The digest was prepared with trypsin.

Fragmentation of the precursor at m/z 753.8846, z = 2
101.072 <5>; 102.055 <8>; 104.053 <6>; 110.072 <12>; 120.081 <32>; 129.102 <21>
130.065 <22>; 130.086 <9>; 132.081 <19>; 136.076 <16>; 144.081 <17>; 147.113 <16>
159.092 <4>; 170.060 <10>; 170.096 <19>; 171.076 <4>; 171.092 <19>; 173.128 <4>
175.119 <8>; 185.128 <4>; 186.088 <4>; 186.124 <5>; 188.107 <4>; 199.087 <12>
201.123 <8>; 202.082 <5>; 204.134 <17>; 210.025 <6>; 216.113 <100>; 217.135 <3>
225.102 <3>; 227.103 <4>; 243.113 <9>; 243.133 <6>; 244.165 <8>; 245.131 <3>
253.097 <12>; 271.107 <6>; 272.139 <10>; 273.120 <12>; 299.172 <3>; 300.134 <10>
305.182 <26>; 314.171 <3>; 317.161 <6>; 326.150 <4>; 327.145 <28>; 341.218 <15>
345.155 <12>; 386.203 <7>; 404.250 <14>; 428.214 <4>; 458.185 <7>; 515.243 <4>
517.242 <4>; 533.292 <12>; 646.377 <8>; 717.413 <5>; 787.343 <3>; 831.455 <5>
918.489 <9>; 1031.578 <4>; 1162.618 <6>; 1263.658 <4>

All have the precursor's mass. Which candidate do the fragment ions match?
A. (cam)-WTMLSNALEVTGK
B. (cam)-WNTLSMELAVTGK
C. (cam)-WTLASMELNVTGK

Option A: (cam)-WTMLSNALEVTGK. Matches among the b and y ions: 13 for A, 6 for B and 7 for C.

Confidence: 90%
Interpreted peaks:
102.055  imm. E
104.053  imm. M
129.102  y1-18
130.086  y1-17
147.113  y1
159.092  imm. W
173.128  internal LS-28
185.128  internal AL
186.088  internal NA
186.124  y2-18
201.123  internal LS
202.082  internal SN
204.134  y2
216.113  a1
217.135  internal ML-28
243.133  internal LE
245.131  internal ML
273.120  internal SNA
299.172  internal NAL
305.182  y3
314.171  internal ALE
317.161  a2
327.145  b2-18
345.155  b2
386.203  internal LSNA
404.250  y4
428.214  internal NALE
458.185  b3-18
533.292  y5
646.377  y6
717.413  y7
831.455  y8
918.489  y9
1031.578  y10
1162.618  y11
1263.658  y12